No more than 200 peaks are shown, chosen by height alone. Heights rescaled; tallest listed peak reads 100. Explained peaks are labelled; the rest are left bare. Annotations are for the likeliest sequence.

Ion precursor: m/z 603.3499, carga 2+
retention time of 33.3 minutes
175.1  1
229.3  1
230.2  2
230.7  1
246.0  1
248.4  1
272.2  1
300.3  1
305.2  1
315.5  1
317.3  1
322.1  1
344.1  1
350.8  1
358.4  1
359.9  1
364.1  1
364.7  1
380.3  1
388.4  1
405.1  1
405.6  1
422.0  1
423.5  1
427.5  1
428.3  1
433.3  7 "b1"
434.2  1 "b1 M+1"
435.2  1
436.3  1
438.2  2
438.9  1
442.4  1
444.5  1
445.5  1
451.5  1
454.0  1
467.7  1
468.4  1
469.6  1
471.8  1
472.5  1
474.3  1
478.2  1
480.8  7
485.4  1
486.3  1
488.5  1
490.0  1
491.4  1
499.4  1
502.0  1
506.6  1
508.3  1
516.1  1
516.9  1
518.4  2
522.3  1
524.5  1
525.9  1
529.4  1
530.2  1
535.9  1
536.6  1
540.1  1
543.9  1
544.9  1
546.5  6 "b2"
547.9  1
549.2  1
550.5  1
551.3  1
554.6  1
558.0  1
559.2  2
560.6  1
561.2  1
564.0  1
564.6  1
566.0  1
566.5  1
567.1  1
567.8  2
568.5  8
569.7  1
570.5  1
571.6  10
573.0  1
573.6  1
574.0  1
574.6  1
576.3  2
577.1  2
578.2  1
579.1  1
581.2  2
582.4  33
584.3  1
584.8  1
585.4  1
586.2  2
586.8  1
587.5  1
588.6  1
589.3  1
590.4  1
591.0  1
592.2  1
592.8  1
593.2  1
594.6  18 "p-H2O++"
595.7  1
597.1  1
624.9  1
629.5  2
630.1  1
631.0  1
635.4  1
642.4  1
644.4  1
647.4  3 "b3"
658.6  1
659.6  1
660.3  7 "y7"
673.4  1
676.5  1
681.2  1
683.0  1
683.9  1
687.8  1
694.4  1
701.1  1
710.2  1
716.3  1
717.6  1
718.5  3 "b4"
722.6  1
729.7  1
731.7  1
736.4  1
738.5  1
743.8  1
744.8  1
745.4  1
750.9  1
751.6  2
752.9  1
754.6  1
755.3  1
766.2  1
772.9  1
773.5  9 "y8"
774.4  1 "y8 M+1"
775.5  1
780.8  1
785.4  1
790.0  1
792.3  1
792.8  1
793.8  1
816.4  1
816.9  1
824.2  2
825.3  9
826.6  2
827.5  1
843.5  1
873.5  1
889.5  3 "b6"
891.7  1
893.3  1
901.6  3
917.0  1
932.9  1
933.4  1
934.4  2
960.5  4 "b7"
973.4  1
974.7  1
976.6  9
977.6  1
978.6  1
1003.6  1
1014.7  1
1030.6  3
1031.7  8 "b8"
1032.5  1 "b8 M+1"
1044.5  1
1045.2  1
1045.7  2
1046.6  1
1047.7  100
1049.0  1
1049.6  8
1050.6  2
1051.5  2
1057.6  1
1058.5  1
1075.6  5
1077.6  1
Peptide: [+304.2071]-QITAGNAAR (confidence 99%)
Mods: a TMTpro tag on the N-terminus
Chemical formula: C44[13C]7H89N15[15N]2O16
Theoretical neutral mass: 1204.6849 Da
Precursor mass error: +0.3 ppm
Bonds covered: 7 of 8
Organism: Mus musculus
Measured neutral mass: 1204.685 Da

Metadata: The sample was sourced from Mus musculus. Recorded for this sample: material: retina; mixed conditions: nine mouse strains at 4, 12 and 18 months, both sexes, plus pooled carrier channel. Proteolysis: trypsin. Spectra from Orbitrap Eclipse, fragmentation method CID. Low-resolution MS/MS; allow 0.5 m/z on fragment masses.